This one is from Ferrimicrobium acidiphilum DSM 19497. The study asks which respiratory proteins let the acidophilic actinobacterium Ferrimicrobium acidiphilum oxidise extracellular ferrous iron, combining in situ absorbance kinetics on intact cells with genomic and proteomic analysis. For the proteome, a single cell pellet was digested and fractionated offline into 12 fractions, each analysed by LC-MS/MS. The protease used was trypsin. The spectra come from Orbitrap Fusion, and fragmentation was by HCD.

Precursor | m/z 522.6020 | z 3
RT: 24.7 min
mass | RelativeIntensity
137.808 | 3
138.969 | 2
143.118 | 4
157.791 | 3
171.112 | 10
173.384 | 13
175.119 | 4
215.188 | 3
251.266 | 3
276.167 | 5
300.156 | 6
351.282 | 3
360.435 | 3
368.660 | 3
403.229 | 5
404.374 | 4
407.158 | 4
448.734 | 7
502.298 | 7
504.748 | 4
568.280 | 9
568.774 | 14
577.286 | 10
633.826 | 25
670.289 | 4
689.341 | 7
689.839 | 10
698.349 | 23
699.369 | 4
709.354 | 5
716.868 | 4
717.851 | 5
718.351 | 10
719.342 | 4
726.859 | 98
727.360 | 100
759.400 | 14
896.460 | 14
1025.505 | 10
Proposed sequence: LGELQEHQEVVER
Reliability: confident, 99%
Alternatives: none found
PTMs: none; Elemental formula: C66H108N20O24; Mass error: -0.2 ppm; Share of listed intensity explained: 84%; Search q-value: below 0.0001; Protein: Chromosome partition protein Smc (smc1, A0A0D8FW87); Position in protein: 255-267; Protein's organism: Ferrimicrobium acidiphilum; Measured neutral mass: 1564.784 Da
Marked peaks: y12++ iso1 727.360, y12++ 726.859, y10++ 633.826, y11++ 698.349, y9-NH3++ 568.774, y7 896.460, y6 759.400, b2 171.112, y12-NH3++ 718.351, y11-NH3++ 689.839, y8 1025.505, y9++ 577.286, y9-H2O++ 568.280, y11-H2O++ 689.341, y7++ 448.734, y4 502.298, b3 300.156, y3 403.229, y12-H2O++ 717.851, a2 143.118, y1 175.119